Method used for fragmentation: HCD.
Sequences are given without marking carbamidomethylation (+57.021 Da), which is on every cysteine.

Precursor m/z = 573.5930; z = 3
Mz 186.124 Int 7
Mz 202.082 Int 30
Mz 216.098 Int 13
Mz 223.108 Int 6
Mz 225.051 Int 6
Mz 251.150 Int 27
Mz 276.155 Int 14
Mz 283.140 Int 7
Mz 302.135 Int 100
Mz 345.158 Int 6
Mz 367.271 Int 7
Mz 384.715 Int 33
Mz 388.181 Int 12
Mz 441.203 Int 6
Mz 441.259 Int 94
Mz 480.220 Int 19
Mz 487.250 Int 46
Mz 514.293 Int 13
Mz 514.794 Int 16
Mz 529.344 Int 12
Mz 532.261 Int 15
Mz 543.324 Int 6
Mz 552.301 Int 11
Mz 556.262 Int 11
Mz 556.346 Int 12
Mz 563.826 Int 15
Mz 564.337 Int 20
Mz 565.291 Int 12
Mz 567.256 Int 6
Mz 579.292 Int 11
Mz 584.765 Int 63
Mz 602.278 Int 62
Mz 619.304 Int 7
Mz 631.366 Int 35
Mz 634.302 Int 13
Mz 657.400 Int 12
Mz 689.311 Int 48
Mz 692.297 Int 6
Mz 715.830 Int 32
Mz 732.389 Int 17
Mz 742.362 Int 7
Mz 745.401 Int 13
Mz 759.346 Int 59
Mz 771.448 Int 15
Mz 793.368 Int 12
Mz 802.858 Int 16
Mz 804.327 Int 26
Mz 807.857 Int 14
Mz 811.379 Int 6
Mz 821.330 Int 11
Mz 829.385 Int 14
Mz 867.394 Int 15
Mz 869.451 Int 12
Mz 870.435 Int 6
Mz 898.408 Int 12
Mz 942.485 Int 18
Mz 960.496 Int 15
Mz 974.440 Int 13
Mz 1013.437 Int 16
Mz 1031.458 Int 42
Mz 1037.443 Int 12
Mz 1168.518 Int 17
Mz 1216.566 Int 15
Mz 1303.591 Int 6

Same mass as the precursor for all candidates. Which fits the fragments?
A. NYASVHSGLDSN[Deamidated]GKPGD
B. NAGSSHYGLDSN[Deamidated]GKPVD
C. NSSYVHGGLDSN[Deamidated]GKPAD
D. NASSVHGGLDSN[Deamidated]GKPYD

Result: C, NSSYVHGGLDSN[Deamidated]GKPAD. Matched b and y ion counts: 3 for A, 2 for B, 15 for C and 2 for D.

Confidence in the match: 0.99
Annotation:
186.12  int GK
202.08  b2+
302.14  y3+
345.16  y7++
388.18  int SN[Deamidated]GK
487.25  y5+
584.77  y12++
602.28  y6+
634.30  y13++
689.31  y7+
715.83  y14++
759.35  y15++
793.37  b16++
802.86  y16++
898.41  b9-NH3+
974.44  y10+
1013.44  b10-NH3+
1031.46  y11+
1168.52  y12+